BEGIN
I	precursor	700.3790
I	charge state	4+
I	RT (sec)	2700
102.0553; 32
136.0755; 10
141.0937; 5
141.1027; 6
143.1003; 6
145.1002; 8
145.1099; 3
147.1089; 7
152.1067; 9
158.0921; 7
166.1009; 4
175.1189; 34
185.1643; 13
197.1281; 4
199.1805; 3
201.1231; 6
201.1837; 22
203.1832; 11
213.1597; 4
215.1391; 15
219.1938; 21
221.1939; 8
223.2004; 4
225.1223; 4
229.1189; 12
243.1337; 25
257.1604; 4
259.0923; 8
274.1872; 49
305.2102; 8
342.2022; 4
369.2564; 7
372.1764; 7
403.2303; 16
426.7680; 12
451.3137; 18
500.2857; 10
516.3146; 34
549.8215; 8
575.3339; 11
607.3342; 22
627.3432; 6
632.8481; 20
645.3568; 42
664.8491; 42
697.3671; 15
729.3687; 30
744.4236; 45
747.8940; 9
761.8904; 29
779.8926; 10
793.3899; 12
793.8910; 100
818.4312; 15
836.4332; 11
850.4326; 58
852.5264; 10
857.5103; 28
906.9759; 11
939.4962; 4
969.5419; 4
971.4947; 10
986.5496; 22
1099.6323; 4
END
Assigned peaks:
  793.89 b8^2+
  850.43 b9^2+
  274.19 y2
  744.42 y6
  645.36 y5
  664.85 b6^2+
  516.31 y4
  175.12 y1
  102.06 immonium E
  729.37 b7^2+
  857.51 y7
  243.13 EL internal
  607.33 b5^2+
  986.55 y8
  403.23 y3
  215.14 EL-CO internal
  185.16 LV-CO internal
  229.12 VE internal
  426.77 b2^2+
  906.98 b10^2+
  852.53 b2
  971.49 b11^2+
  500.29 b3^2+
  259.09 EE internal
  305.21 tag ion
  549.82 b4^2+
  372.18 EEL internal
  369.26 b1^2+
  158.09 y1-NH3
  201.12 VE-CO internal
  627.34 y5-H2O
  225.12 EL-H2O internal
  342.20 ELV internal
  213.16 LV internal
  257.16 y2-NH3
  1099.63 y9
Peptide call: (itraq8)-K(itraq8)DM(ox)VDDEELLELVELEVR
Match probability: 0.99
Not ruled out: -
Elemental formula: C107[13C]14H204N28[15N]2O42S
Share of listed intensity explained: 72%
Bond coverage: 17 of 17
Protein match: Elongation factor Tu (tuf, B0JSE0)
Residues: 138-155
Organism: Microcystis aeruginosa
Order not shown by the fragments: none

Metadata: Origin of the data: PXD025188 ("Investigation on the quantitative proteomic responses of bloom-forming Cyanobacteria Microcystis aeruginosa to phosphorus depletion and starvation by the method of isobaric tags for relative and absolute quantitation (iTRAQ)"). Organism(s): Microcystis aeruginosa. Cells ground in liquid nitrogen, TCA/acetone precipitation, SDT lysis, FASP trypsin digestion, 8-plex iTRAQ labelling, pooled, SCX fractionation into 15 fractions, C18 nanoLC-MS/MS (60 min) on Q Exactive, positive mode, top-10 HCD. Sample conditions: strain: FACHB-905; material: cells; medium: BG-11 with varied phosphorus; time: 7 days; mixed conditions: phosphorus 5.4 mg/L (2 replicates), 0.054 mg/L (3 replicates), 0 mg/L (3 replicates); fraction: SCX fraction 10. Proteolysis: trypsin. The spectra come from Q Exactive HF, and fragmentation was by HCD.